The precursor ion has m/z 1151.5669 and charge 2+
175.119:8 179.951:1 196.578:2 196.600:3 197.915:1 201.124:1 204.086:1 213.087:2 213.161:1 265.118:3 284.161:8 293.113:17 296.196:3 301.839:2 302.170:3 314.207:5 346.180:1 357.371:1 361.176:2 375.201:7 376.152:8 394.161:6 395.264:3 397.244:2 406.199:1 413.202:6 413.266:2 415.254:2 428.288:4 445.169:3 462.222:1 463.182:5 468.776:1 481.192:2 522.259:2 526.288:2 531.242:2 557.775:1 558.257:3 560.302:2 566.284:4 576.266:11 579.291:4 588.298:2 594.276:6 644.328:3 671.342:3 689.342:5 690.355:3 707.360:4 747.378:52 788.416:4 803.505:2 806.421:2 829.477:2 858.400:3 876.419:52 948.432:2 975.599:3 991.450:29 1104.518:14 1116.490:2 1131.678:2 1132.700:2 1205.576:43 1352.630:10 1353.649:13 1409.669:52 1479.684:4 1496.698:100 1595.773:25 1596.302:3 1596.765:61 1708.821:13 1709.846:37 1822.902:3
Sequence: YETSLLVSGFTIDEPAGFAER [near certain]
Mods: none
Calculated monoisotopic mass: 2301.1165 Da
Precursor mass error: +1.2 ppm
Cleavages seen: 17 of 20
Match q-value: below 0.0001
Protein: Histidine kinase/HSP90-like ATPase domain-containing protein (SMACR_04445, A0A8S8ZWW4)
Protein positions: 646-666
Taxon: Sordaria macrospora
Measured neutral mass: 2301.119 Da
Termini: one end was not made by the enzyme
Ion assignments:
m/z 175.119: y1
m/z 201.124: int. SL
m/z 213.161: int. LV
m/z 265.118: a2
m/z 284.161: int. TSL-H2O
m/z 293.113: b2
m/z 296.196: int. SLL-H2O
m/z 302.170: int. TSL
m/z 314.207: int. SLL
m/z 375.201: y3
m/z 376.152: b3-H2O
m/z 394.161: b3
m/z 415.254: int. TSLL
m/z 463.182: b4-H2O
m/z 481.192: b4
m/z 522.259: y4
m/z 566.284: a5
m/z 576.266: b5-H2O
m/z 579.291: y5
m/z 594.276: b5
m/z 689.342: b6-H2O
m/z 707.360: b6
m/z 747.378: y7
m/z 788.416: b7-H2O
m/z 806.421: b7
m/z 858.400: y8-H2O
m/z 876.419: y8
m/z 991.450: y9
m/z 1104.518: y10
m/z 1205.576: y11
m/z 1352.630: y12
m/z 1409.669: y13
m/z 1479.684: y14-NH3
m/z 1496.698: y14
m/z 1595.773: y15

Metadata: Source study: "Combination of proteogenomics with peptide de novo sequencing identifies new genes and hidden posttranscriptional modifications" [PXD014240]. In terms of species, the sample is from Sordaria macrospora. Experimental condition: strain: R19027 (wild type); genotype: wild type; genome: PRJNA391581; material: mycelium; time: 7 days; medium: BMM liquid medium; method: trypsin digestion, pH 8. enzyme=trypsin.